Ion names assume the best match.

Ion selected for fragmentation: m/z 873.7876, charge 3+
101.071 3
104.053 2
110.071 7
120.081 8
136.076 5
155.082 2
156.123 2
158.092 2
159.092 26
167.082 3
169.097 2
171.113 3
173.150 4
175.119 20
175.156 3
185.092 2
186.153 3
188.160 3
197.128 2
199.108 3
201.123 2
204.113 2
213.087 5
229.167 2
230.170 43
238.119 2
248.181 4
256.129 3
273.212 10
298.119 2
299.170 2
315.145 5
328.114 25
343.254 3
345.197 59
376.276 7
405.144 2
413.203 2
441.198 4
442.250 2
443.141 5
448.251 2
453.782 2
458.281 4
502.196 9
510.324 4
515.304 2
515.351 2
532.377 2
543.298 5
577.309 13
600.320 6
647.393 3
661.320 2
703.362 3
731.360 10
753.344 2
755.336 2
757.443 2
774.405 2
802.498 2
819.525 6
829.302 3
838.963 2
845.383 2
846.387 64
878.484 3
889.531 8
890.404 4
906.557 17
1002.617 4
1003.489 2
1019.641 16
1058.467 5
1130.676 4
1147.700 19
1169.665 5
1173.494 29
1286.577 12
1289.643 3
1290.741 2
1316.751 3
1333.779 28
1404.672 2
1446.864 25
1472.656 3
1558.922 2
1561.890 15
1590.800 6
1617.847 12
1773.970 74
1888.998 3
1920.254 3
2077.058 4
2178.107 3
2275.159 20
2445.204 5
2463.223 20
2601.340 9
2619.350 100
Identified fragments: y1 = 175.119, y2 = 532.377, y5 = 819.525, y6 = 906.557, y6^2+ = 453.782, y7 = 1019.641, y7^2+ = 510.324, y8 = 1147.700, y9 = 1333.779, y10 = 1446.864, y11 = 1561.890, y12^2+ = 838.963, y13 = 1773.970, y14 = 1888.998, y16 = 2077.058, y17 = 2178.107, y18 = 2275.159, b1 = 345.197, b2 = 442.250, b3 = 543.298, b4 = 600.320, b5 = 731.360, b6 = 846.387, b8 = 1058.467, b9 = 1173.494, b10 = 1286.577, b11 = 1472.656, y1-NH3 = 158.092, y2-NH3 = 515.351, y5-NH3 = 802.498, y6-NH3 = 889.531, y7-NH3 = 1002.617, y8-NH3 = 1130.676, y9-NH3 = 1316.751, y13-H2O^2+ = 878.484, a3 = 515.304, a5 = 703.362, p = 2619.350, internal PT-CO = 171.113, internal DP-CO = 185.092, internal PT = 199.108, internal LS = 201.123, internal DP = 213.087, internal PTG-H2O = 238.119, internal PTG = 256.129, internal WQ = 315.145, internal DPD = 328.114, internal TGMD = 405.144, internal PDDI = 441.198, internal DPDD = 443.141, internal PTGMD = 502.196, internal PDDIWQ = 755.336, Q immonium = 101.071, M immonium = 104.053, W immonium = 159.092, tag ion = 230.170
Ranking:
1. [TMT6plex]-DPTGMDPDDIWQLSSSLK[TMT6plex]R (confidence 0.99)
Chemical formula: C108[13C]8H185N27[15N]2O37S | Monoisotopic mass: 2618.3416 Da | Mass error: -0.2 ppm | Matched intensity: 80% | Bonds covered: 16 of 18 | Protein match: Signal peptidase complex subunit 2 (SPCS2, Q15005) | Position in protein: 147-165 | Species: Homo sapiens

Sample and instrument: The sample was sourced from Homo sapiens. Recorded for this sample: material: esophageal biopsy; multiplexed: Barrett's esophagus, paired adjacent normal and non-Barrett's control biopsies. Digestion enzyme: trypsin. The spectra were recorded on Q Exactive HF-X. Peaks come from MaxQuant's processed lists, in which most multiply charged fragments are given as 1+.